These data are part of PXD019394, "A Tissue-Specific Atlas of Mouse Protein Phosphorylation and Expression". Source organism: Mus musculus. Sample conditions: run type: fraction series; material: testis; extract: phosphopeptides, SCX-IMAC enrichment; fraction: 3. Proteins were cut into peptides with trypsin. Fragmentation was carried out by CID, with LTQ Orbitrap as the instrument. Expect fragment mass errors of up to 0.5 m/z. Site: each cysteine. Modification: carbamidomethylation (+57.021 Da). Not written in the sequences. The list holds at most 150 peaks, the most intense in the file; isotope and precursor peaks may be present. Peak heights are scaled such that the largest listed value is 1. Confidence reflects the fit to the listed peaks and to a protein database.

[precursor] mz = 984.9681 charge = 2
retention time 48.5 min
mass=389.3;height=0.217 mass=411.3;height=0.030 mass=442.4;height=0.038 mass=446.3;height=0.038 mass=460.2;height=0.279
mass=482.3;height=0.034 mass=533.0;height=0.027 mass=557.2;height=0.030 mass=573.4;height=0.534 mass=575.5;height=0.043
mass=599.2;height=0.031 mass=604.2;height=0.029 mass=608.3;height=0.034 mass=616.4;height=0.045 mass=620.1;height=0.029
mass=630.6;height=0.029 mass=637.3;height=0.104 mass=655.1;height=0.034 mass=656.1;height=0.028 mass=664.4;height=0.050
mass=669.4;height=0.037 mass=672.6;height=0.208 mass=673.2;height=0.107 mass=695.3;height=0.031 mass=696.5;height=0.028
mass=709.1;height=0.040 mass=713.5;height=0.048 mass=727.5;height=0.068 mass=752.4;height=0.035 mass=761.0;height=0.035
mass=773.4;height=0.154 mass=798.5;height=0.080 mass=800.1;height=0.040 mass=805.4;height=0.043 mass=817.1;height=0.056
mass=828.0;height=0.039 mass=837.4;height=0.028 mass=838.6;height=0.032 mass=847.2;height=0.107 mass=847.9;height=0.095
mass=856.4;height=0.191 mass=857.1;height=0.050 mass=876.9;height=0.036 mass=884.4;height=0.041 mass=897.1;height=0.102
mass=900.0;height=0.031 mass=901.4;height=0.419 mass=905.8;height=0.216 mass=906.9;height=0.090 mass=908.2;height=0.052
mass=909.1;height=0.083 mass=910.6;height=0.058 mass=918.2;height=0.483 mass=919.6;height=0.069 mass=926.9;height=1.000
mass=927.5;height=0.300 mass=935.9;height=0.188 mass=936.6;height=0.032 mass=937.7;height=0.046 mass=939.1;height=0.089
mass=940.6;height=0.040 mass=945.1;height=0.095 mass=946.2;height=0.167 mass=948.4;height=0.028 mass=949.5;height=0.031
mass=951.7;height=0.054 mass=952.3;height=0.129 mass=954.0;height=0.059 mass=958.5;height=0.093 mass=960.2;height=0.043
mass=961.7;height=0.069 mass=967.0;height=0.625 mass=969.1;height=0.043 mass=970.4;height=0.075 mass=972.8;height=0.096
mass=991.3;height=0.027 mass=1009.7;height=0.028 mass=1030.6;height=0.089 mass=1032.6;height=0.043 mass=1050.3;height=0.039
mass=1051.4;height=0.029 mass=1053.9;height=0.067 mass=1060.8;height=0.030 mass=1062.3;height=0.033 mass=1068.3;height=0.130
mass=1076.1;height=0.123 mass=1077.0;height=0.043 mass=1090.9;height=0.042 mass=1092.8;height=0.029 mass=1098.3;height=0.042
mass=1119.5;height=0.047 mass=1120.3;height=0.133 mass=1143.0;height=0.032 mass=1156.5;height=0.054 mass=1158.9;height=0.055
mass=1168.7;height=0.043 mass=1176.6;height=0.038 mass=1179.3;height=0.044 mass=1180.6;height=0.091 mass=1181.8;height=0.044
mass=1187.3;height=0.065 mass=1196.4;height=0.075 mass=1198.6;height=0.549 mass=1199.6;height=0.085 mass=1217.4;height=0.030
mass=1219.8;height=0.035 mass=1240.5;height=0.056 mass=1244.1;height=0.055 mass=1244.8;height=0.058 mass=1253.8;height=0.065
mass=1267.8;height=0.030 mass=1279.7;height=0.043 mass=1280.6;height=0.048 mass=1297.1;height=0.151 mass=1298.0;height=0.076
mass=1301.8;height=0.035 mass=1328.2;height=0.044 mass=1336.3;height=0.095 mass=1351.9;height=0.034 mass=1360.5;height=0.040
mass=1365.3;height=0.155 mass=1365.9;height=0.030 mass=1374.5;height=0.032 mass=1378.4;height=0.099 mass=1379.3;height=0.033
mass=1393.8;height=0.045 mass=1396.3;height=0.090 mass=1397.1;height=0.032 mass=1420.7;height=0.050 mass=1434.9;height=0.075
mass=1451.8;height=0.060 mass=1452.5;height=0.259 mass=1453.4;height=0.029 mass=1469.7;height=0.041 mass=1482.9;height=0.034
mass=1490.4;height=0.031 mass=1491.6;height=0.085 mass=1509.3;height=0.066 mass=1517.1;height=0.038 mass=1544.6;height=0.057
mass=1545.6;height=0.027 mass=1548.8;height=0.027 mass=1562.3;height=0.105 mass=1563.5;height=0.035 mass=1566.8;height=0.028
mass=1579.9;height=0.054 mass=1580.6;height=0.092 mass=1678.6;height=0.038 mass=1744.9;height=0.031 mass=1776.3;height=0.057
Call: ASVGSDSS(ph)PAEQTVLATLR [high]; or ASVGSDS(ph)SPAEQTVLATLR [very low]
These differ only in where the modification sits.
Calculated mass: 1967.9201 Da
Mass error: +0.8 ppm
Intensity explained: 37%
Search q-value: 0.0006
Protein match: Testicular spindle-associated protein SHCBP1L (Shcbp1l, Q3TTP0)
Residues: 12-30
Taxon: Mus musculus
Measured neutral mass: 1967.922 Da
Residues the ladder does not order: A1-S2, G4-D6, P9-A10, T17-R19
Fragment ions (top candidate): 389.3: y3 +TLR, 460.2: y4 +A, 573.4: y5 +L, 672.6: y6 +V, 773.4: y7 +T, 901.4: y8 +Q, 1030.6: y9 +E, 1198.6: y11 +PA, 1452.5: y13 +SS(ph), 856.4: y16²⁺ +GSD, 905.8: y17²⁺ +V, 604.2: b7, 939.1: b10 +S(ph)PA, 1068.3: b11 +E, 1196.4: b12 +Q, 1396.3: b14 +TV, 1580.6: b16 +LA, 884.4: y8-NH3, 1180.6: y11-H2O, 1469.7: y14-H3PO4, 897.1: y17-H2O²⁺, 673.2: b8-H3PO4, 970.4: b11-H3PO4, 1050.3: b11-H2O, 1098.3: b12-H3PO4, 1179.3: b12-NH3, 1378.4: b14-H2O, 1491.6: b15-H2O, 1563.5: b16-NH3, 935.9: precursor-H3PO4²⁺, 1051.4: b11-H2O 13C, 1199.6: y11 13C, 1379.3: b14-H2O 13C, 1397.1: b14 13C, 1453.4: y13 13C